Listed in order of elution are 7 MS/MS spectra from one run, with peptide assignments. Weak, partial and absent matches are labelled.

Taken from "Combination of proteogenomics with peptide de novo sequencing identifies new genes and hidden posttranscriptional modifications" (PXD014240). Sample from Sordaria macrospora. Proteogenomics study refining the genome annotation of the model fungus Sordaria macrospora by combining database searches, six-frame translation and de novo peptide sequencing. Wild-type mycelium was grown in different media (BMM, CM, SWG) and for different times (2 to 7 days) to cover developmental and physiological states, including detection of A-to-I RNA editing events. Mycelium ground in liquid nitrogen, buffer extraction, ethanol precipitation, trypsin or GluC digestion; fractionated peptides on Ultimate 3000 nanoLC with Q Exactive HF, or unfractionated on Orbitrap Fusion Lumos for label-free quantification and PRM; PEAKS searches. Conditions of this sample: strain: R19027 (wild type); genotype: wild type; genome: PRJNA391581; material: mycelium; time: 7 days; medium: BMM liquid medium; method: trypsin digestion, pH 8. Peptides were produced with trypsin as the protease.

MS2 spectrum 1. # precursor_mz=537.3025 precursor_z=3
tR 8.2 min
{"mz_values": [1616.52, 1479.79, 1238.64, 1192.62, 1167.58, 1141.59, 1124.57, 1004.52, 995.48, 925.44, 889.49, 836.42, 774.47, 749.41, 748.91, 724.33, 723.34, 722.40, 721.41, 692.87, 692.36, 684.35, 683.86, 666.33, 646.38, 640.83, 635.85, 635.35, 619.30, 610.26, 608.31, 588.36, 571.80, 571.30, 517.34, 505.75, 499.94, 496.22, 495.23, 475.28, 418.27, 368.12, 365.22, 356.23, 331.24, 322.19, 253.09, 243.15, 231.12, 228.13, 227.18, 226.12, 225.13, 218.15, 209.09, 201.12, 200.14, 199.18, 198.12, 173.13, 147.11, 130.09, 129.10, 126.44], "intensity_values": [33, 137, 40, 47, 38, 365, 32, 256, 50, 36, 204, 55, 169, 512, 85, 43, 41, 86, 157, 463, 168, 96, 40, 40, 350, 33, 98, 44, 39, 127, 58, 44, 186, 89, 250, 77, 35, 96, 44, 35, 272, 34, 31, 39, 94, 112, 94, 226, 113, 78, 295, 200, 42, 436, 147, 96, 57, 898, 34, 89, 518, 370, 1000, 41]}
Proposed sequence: ILNKHDDKEVSLAK
P(correct): 99%
Runners-up: none close
Share of listed intensity explained: 70%; Source protein: 26S proteasome regulatory subunit 8 homolog (SMACR_04125, A0A8S8ZHT0)
Fragment assignments: 129.10 y1-H2O+, 130.09 y1-NH3+, 147.11 y1+, 199.18 a2+, 200.14 y2-H2O+, 201.12 y2-NH3+, 218.15 y2+, 227.18 b2+, 228.13 internal LN, 243.15 internal NK, 253.09 internal HD, 331.24 y3+, 356.23 internal LNK, 368.12 internal HDD, 418.27 y4+, 495.23 internal NKHD, 517.34 y5+, 571.30 y10++, 588.36 b5-H2O+, 635.35 y11++, 646.38 y6+, 683.86 y12-NH3++, 692.36 y12++, 721.41 b6+, 748.91 y13++, 774.47 y7+, 836.42 b7+, 889.49 y8+, 1004.52 y9+, 1124.57 y10-NH3+, 1141.59 y10+, 1192.62 b10+, 1479.79 y13-NH3+

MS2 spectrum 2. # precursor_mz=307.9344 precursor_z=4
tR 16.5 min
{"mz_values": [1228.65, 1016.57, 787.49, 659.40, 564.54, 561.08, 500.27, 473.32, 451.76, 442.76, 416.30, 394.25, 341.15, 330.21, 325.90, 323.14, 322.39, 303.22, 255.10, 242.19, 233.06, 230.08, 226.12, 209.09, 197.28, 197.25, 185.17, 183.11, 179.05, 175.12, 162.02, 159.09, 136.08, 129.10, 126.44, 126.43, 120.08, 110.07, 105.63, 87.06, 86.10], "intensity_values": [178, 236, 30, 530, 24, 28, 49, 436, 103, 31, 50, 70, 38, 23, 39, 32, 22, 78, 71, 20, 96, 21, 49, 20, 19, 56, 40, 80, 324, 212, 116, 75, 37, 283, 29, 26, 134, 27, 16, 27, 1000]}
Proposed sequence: QAEIWKGKLR
P(correct): 80%
Runners-up: QAEIKWGKLR (5%)
Two adjacent residues could be the other way round.
Fragment assignments (top candidate): 86.10 L/I immonium, 159.09 W immonium, 175.12 y1+, 394.25 y6++, 416.30 y3+, 473.32 y4+, 787.49 y6+

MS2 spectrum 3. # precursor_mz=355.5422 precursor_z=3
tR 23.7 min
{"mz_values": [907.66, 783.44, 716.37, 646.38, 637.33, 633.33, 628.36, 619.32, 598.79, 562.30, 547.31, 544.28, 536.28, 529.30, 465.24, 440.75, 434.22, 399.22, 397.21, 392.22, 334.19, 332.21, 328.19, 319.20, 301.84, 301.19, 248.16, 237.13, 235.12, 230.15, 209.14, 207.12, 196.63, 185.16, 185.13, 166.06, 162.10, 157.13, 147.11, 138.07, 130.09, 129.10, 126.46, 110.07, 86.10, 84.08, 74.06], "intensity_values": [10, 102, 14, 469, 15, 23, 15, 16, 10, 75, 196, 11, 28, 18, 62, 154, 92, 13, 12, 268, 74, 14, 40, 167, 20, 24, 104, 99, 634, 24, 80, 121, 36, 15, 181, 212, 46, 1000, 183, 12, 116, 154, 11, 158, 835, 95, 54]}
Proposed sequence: ALPHVIDATK
P(correct): 99%
Runners-up: none close
Share of listed intensity explained: 92%; Source protein: Carboxypeptidase (SMACR_06613, A0A8S8ZLP6)
Fragment assignments: 74.06 y1++, 84.08 K-NH3 immonium, 86.10 L/I immonium, 110.07 H immonium, 129.10 y1-H2O+, 130.09 y1-NH3+, 147.11 y1+, 157.13 a2+, 185.13 b2+, 207.12 internal PH-CO, 209.14 internal HV-CO, 230.15 y2-H2O+, 235.12 internal PH, 237.13 internal HV, 248.16 y2+, 301.19 y3-H2O+, 319.20 y3+, 328.19 internal VID, 334.19 internal PHV, 392.22 y7++, 399.22 internal VIDA, 434.22 y4+, 440.75 y8++, 465.24 internal HVID, 529.30 y5-H2O+, 547.31 y5+, 562.30 internal PHVID, 628.36 y6-H2O+, 633.33 internal PHVIDA, 646.38 y6+, 783.44 y7+

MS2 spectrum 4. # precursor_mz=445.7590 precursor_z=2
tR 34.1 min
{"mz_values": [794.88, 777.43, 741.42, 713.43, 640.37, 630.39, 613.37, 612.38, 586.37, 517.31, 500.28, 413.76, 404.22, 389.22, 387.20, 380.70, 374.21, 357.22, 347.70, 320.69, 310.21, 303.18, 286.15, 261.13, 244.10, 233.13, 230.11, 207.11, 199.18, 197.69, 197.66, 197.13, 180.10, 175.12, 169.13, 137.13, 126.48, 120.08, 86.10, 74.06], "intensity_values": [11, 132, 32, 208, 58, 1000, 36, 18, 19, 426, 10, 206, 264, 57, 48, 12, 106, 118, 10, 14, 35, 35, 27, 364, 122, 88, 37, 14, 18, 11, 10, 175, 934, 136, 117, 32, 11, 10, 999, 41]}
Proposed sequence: IM[Oxidation]LLTQR
P(correct): 99%
Runners-up: none close
Share of listed intensity explained: 76%; Source protein: laccase (SMACR_06098, A0A8S8ZT16)
Fragment assignments: 74.06 T immonium, 86.10 L/I immonium, 175.12 y1+, 197.13 b2-CH4SO+, 230.11 internal TQ, 233.13 a2+, 261.13 b2+, 286.15 y2-NH3+, 303.18 y2+, 310.21 b3-CH4SO+, 357.22 y6-CH4SO++, 374.21 b3+, 380.70 y6-NH3++, 387.20 y3-NH3+, 389.22 y6++, 404.22 y3+, 413.76 precursor-CH4SO++, 500.28 y4-NH3+, 517.31 y4+, 612.38 y5-H2O+, 613.37 y5-NH3+, 630.39 y5+, 713.43 y6-CH4SO+, 777.43 y6+

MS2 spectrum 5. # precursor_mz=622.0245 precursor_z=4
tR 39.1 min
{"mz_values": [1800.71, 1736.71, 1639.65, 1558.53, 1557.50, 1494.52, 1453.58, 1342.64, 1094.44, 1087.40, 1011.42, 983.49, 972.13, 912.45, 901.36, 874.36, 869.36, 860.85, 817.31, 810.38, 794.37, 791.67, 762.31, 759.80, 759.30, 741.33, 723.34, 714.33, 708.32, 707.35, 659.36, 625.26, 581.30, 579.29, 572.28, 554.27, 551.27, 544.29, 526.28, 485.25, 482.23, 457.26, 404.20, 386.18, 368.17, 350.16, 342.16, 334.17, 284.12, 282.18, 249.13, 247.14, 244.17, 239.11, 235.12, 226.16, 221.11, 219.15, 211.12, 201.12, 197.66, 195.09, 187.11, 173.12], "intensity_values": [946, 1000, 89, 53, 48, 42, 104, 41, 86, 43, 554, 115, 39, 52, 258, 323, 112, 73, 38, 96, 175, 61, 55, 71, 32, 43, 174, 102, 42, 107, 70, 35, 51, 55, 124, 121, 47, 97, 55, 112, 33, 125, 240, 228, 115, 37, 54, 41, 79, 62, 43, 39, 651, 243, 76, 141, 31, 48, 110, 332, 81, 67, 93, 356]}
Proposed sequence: LSVFTHPADSGNTM[Oxidation]HC[Carbamidomethyl]YFC[Carbamidomethyl]PK
P(correct): 90%
Runners-up: none close
Share of listed intensity explained: 54%; Source protein: CENP-V/GFA domain-containing protein (SMACR_01049, A0A8S8ZWY5)
Fragment assignments: 201.12 b2+, 226.16 y2-H2O+, 244.17 y2+, 282.18 b3-H2O+, 284.12 internal PAD, 334.17 internal SVF, 386.18 y3-H2O+, 404.20 y3+, 485.25 internal VFTH, 551.27 y4+, 714.33 y5+, 759.30 y12++, 874.36 y6+, 1011.42 y7+, 1736.71 y15-CH4SO+, 1800.71 y15+
Apparently also in the isolation window: STGVHVLSMAASGSSGM[Oxidation]LR (3+), giving 482.23 b5+, 579.29 y5+, 581.30 b6+, 723.34 y7+, 810.38 y8+, 983.49 b10+

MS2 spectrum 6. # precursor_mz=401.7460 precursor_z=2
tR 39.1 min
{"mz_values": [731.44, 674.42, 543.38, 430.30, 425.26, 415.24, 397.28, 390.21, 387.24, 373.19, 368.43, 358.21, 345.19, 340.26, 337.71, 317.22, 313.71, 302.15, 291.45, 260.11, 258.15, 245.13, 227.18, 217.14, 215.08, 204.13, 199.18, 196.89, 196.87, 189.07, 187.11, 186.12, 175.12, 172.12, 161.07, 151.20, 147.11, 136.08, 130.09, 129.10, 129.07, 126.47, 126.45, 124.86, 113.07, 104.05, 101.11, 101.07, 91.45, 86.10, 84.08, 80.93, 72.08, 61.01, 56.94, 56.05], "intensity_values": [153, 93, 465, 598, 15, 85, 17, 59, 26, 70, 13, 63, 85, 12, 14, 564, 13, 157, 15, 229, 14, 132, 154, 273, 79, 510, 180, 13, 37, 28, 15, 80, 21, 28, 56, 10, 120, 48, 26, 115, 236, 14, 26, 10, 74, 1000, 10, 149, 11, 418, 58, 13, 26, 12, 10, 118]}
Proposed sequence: AGMIILGK
P(correct): 99%
Runners-up: none close
Share of listed intensity explained: 89%; Source protein: Amidase domain-containing protein (SMACR_07005, A0A8S8ZT19)
Fragment assignments: 84.08 K-NH3 immonium, 86.10 L/I immonium, 101.07 a2+, 101.11 K immonium, 104.05 M immonium, 129.07 b2+, 129.10 y1-H2O+, 130.09 y1-NH3+, 147.11 y1+, 161.07 internal GM-CO, 186.12 y2-H2O+, 187.11 y2-NH3+, 189.07 internal GM, 199.18 internal II-CO, 204.13 y2+, 217.14 internal MI-CO, 227.18 internal II, 245.13 internal MI, 260.11 b3+, 302.15 internal GMI, 317.22 y3+, 337.71 y6++, 340.26 internal IIL, 345.19 a4+, 358.21 internal MII, 373.19 b4+, 415.24 internal GMII, 430.30 y4+, 543.38 y5+, 674.42 y6+, 731.44 y7+

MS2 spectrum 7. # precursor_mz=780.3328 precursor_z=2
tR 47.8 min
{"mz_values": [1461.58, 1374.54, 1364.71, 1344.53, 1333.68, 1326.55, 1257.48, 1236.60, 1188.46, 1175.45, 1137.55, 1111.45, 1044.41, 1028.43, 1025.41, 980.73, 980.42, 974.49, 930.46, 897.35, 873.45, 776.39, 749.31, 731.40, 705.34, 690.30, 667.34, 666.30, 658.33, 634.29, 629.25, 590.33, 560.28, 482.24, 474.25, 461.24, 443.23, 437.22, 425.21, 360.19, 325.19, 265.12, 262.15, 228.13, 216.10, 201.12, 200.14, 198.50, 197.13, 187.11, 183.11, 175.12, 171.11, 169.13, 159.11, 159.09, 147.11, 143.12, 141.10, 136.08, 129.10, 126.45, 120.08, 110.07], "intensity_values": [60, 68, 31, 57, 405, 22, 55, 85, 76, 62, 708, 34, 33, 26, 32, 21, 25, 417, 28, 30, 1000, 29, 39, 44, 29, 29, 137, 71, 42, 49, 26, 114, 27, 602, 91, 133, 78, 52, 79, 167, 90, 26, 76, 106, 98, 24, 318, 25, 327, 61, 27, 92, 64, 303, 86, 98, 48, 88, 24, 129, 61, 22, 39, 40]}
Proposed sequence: GISQMFM[Oxidation]DC[Carbamidomethyl]PTEK
P(correct): 75%
Runners-up: GISQM[Oxidation]FMDC[Carbamidomethyl]PTEK (15%)
Localization is not certain.
Source protein: RNA helicase (SMACR_03227, A0A8S8ZZ79)
Fragment assignments (top candidate): 120.08 F immonium, 129.10 y1-H2O+, 143.12 a2+, 147.11 y1+, 171.11 b2+, 474.25 y4+, 634.29 y5+, 749.31 y6+, 1025.41 y8-H2O+
Apparently also in the isolation window: NLPVYTPADSAVASR (2+), giving 175.12 y1+, 228.13 b2+, 262.15 y2+, 325.19 b3+, 590.33 y6+, 776.39 y8+, 873.45 y9+, 974.49 y10+, 1137.55 y11+, 1333.68 y13+